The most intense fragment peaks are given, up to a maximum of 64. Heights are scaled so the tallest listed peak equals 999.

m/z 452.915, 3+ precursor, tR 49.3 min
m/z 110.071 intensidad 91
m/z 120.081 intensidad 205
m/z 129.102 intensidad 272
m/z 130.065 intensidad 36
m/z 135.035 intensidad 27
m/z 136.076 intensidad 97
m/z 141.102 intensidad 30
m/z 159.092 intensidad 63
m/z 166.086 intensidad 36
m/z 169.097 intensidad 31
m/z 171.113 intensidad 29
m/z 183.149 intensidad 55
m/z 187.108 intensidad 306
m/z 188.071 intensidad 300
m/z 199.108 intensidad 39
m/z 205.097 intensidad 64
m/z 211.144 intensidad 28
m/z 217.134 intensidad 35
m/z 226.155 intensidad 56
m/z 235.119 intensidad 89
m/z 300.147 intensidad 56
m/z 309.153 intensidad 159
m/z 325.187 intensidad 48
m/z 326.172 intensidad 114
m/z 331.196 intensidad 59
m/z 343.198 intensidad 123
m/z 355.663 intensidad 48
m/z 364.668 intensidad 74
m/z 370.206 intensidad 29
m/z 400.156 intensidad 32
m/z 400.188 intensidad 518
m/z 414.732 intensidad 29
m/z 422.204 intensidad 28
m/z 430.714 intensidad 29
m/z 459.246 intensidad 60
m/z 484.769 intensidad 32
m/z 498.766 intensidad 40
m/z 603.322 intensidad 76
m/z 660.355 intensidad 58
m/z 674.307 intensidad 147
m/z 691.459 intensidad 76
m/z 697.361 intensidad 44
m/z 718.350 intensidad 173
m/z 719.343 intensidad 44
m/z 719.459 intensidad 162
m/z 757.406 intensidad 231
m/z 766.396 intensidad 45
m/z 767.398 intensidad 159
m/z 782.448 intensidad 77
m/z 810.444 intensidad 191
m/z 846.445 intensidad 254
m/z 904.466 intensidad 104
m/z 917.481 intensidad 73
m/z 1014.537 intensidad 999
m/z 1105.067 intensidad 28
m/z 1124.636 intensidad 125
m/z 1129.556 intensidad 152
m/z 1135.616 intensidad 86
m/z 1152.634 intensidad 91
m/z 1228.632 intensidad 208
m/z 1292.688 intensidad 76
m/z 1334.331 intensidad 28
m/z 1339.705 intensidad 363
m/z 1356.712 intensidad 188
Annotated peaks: 1014.537 [y8]; 846.445 [y6]; 1228.632 [y10]; 718.350 [y5]; 1129.556 [y9]; 1124.636 [a10]; 343.198 [b3]; 326.172 [b3-NH3]; 1152.634 [b10]; 1135.616 [b10-NH3]; 603.322 [y4]; 917.481 [y7]; 205.097 [y1]; 159.092 [imm W]; 459.246 [y7^2]; 325.187 [b3-H2O]; 697.361 [int. PAKDRE]; 498.766 [y8-H2O^2]; 211.144 [b2-NH3]
Possible identities:
1. KVDPAKDRELW, 0.99
Modifications: none | Elemental formula: C61H97N17O18 | Theoretical neutral mass: 1355.7197 Da | Intensity explained: 37% | Cleavages seen: 8 of 10 | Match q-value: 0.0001 | Organism: Homo sapiens | Residues whose order the peaks leave open: R8-L10

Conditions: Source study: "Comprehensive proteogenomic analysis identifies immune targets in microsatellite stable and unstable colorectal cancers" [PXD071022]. The sample was obtained from Homo sapiens. Keep in mind that nobody digested this sample with a protease before measuring it. Spectra from Orbitrap Ascend.